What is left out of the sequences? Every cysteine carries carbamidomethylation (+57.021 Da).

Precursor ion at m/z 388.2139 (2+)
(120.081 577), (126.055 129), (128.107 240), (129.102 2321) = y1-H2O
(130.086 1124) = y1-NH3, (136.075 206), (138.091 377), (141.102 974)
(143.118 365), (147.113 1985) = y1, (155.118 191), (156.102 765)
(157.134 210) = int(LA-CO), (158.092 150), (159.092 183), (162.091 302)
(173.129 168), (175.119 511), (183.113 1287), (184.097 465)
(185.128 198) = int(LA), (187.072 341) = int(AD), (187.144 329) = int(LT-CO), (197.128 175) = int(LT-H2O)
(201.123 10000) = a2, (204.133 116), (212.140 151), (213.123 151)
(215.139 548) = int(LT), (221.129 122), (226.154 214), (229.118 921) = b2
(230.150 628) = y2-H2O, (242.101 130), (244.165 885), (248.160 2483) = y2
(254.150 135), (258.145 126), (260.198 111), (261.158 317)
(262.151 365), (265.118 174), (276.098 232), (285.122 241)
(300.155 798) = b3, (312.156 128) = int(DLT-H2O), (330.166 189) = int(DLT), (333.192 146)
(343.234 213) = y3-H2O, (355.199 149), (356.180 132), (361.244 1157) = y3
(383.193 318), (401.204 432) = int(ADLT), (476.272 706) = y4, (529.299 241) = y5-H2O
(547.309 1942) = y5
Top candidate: DLADLTK 99%
Modifications: none
Theoretical neutral mass: 774.4123 Da
Explained intensity: 71%
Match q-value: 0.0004
Neutral mass: 774.413 Da
Residues whose order the peaks leave open: D1-L2

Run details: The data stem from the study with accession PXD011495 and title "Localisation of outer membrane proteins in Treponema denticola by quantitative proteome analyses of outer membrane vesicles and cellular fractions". Taxon: Treponema denticola ATCC 35405. Sample details: strain: ATCC 35405. The proteins underwent trypsin digestion. Data were collected on Q Exactive.